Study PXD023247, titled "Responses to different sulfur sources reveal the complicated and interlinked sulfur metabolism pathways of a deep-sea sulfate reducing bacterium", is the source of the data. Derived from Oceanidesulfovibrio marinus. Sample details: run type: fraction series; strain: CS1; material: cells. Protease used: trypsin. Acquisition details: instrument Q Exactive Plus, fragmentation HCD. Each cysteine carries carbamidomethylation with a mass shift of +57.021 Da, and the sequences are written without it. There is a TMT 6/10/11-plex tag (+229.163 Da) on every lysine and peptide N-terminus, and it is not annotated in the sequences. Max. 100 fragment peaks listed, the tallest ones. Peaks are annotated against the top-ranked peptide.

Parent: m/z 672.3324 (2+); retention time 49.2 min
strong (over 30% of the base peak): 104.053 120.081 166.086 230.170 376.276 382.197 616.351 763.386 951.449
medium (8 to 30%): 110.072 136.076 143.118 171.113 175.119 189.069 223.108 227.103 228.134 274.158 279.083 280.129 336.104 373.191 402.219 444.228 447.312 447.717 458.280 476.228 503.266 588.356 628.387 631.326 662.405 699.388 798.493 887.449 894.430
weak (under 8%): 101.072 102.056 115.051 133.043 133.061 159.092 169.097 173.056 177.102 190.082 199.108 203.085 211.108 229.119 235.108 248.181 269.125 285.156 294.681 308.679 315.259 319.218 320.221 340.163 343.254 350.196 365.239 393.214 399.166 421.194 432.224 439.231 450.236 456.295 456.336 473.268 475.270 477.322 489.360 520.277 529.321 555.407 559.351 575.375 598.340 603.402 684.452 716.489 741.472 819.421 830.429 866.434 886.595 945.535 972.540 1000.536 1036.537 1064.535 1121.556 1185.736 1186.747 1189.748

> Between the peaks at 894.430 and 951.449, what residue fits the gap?
The spacing comes out at 57.019. That corresponds to glycine (G), residue mass 57.021.

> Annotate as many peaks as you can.
166.086 y1, 223.108 y2, 280.129 y3, 393.214 y4, 450.236 y5, 402.219 b2, 503.266 b3, 616.351 b4, 763.386 b5, 894.430 b6, 951.449 b7, 1064.535 b8, 1121.556 b9, 598.340 b4-H2O, 699.388 b5-CH4SO, 830.429 b6-CH4SO, 887.449 b7-CH4SO, 1000.536 b8-CH4SO, 475.270 a3, 588.356 a4, 866.434 a6, 1036.537 a8, 115.051 int GG, 143.118 int GI-CO, 171.113 int GI, 189.069 int MG, 228.134 int GIG, 279.083 int M(+15.99)M, 285.156 int GIGG, 336.104 int M(+15.99)MG, 104.053 imm. M, 120.081 imm. F, 230.170 whole tag

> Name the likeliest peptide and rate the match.
GDTIM(+15.99)MGIGGF
Confidence in the match: confident
Other contenders: none close

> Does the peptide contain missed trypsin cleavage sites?
Zero missed sites.

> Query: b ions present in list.
b2, b3, b4, b5, b6, b7, b8 and b9.